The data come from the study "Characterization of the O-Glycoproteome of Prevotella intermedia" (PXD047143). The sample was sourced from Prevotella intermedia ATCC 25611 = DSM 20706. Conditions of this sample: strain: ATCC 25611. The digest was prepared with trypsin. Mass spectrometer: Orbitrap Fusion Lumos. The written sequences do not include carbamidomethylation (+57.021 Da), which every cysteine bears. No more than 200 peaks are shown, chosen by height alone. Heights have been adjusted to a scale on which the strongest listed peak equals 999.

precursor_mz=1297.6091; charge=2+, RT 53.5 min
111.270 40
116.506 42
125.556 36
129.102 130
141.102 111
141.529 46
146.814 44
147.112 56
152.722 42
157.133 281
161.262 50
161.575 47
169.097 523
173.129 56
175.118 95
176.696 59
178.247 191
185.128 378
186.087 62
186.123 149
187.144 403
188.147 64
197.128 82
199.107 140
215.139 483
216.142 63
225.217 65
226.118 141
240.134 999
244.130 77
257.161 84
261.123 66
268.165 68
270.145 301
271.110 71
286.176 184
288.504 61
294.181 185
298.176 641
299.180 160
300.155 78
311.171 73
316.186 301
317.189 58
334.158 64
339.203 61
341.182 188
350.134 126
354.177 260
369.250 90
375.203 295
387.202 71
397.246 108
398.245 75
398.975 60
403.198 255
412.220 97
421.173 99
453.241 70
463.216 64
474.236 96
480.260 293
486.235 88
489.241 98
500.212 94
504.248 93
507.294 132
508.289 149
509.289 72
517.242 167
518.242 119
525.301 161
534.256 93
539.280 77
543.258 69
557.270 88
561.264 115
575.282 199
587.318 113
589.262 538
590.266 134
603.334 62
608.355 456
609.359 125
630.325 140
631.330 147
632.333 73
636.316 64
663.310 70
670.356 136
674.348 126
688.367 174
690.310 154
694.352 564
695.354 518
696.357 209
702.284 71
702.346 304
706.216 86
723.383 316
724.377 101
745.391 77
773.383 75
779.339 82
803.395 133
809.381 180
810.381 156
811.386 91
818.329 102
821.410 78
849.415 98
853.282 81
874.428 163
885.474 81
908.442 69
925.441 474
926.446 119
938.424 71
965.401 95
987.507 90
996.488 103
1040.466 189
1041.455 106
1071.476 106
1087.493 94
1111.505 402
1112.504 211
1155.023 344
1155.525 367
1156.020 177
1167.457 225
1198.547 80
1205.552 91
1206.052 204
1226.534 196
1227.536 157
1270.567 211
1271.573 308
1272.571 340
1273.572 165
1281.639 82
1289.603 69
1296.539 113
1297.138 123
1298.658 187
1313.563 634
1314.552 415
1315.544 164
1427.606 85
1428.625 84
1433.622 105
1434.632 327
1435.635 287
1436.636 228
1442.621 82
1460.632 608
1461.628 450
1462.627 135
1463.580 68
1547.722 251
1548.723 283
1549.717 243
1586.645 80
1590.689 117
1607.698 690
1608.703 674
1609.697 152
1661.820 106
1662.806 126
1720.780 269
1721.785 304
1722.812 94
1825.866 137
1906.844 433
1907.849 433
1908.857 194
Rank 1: AITPAAYGEIFFSDADSDDKWFK
How sure: 99%
Mods: none; Monoisotopic mass: 2593.2013 Da; Share of listed intensity explained: 45%; Neutral mass: 2593.204 Da; Residues the ladder does not order: A1-I2, P4-A6, S17-D18
Peaks accounted for:
129.102	y1-H2O
147.112	y1
157.133	a2
185.128	b2
240.134	int. PAA
268.165	b3-H2O
270.145	int. TPA
286.176	b3
294.181	y2
300.155	int. GEI
341.182	int. TPAA
350.134	int. YGE
403.198	int. PAAY
421.173	int. AYGE
463.216	int. YGEI
480.260	y3
507.294	b6-H2O
525.301	b6
589.262	int. PAAYGE
590.266	int. PAAYGE iso1
608.355	y4
609.359	y4 iso1
670.356	b7-H2O
688.367	b7
723.383	y5
745.391	b8
874.428	b9
925.441	y7
926.446	y7 iso1
987.507	b10
1040.466	y8
1111.505	y9
1112.504	y9 iso1
1155.023	y20^2+
1155.525	y20^2+ iso1
1156.020	y20^2+ iso2
1205.552	y21^2+
1206.052	y21^2+ iso1
1226.534	y10
1227.536	y10 iso1
1281.639	b12
1313.563	y11
1442.621	y12-H2O
1460.632	y12
1461.628	y12 iso1
1462.627	y12 iso2
1607.698	y13
1608.703	y13 iso1
1609.697	y13 iso2
1720.780	y14
1721.785	y14 iso1
1906.844	y16
1907.849	y16 iso1
1908.857	y16 iso2